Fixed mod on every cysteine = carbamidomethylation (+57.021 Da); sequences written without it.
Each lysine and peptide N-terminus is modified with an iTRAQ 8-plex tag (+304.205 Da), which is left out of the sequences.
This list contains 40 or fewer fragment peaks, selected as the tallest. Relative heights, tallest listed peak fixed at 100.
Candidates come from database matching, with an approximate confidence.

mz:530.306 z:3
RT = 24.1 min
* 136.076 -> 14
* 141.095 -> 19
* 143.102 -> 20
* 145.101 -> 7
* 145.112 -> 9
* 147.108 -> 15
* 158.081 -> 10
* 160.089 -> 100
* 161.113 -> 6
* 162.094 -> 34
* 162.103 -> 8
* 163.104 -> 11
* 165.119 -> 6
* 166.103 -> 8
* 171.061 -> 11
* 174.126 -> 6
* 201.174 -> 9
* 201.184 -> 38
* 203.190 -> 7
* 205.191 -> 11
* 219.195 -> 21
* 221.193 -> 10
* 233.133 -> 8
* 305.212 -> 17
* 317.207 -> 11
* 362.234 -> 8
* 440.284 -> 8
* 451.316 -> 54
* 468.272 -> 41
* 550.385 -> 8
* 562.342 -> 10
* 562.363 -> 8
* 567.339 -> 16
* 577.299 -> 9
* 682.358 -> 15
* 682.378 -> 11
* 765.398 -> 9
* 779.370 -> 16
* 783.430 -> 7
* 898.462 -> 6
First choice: YVDTNLQK (prob. 0.99)
Chemical formula: C57[13C]14H117N17[15N]2O21; Explained intensity: 29%; Cleavages seen: 5 of 7; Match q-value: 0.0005; Protein's organism: Mus musculus; Neutral mass: 1587.896 Da; Stretches of unproven order: N5-Q7
Identified fragments:
ion	m/z
y1	451.316
b1	468.272
b2	567.339
b3	682.378
b4	783.430
y2-NH3	562.342
b4-H2O	765.398
a1	440.284
Imm-Y	136.076
tag ion	305.212

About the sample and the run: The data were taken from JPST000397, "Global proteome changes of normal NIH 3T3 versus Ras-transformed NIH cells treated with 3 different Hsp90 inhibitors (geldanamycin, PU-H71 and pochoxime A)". The sample under study is from Mus musculus. The sample: material: cultured fibroblast cells; time: 24 h treatment; medium: DMEM with 10% fetal bovine serum; mixed in run: normal NIH-3T3 and Ras-transformed NIH-3T3 cells treated with vehicle (DMSO), geldanamycin, PU-H71 or pochoxime A. Enzymatic digestion was performed using trypsin. Data were collected on TripleTOF 5600.